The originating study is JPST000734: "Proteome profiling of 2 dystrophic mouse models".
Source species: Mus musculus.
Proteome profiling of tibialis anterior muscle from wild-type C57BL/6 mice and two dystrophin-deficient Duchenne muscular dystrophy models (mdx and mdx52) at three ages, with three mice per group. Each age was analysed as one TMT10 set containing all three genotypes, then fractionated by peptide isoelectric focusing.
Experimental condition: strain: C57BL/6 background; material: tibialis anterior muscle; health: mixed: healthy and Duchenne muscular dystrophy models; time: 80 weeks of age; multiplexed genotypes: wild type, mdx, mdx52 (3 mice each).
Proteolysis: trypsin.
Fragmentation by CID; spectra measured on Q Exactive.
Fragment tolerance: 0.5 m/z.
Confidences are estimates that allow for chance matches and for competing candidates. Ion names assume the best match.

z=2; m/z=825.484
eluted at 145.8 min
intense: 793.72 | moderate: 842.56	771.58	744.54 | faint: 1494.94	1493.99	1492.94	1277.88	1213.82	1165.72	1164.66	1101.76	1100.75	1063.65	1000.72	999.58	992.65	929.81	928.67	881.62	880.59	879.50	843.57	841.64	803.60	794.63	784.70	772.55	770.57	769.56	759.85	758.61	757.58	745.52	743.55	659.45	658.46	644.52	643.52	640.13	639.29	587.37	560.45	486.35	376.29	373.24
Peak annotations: 376.29 is y1 +K[+229.1629], 879.50 is y6, 992.65 is y7 +L, 1164.66 is y9 +TA, 639.29 is y10++ +I, 373.24 is b1 +[+229.1629]-E[+14.0157], 486.35 is b2 +I, 587.37 is b3 +T, 658.46 is b4 +A, 771.58 is b5 +L, 842.56 is b6 +A, 659.45 is b4 isotope, 772.55 is b5 isotope, 843.57 is b6 isotope, 880.59 is y6 isotope, 1165.72 is y9 isotope
Peptide: [+229.1629]-E[+14.0157]ITALAPSTM[+15.9949]K[+229.1629] (80%) / [+229.1629]-E[+14.0157]ITALAP[+15.9949]STMK[+229.1629] (10%)
The peaks do not settle the modification site.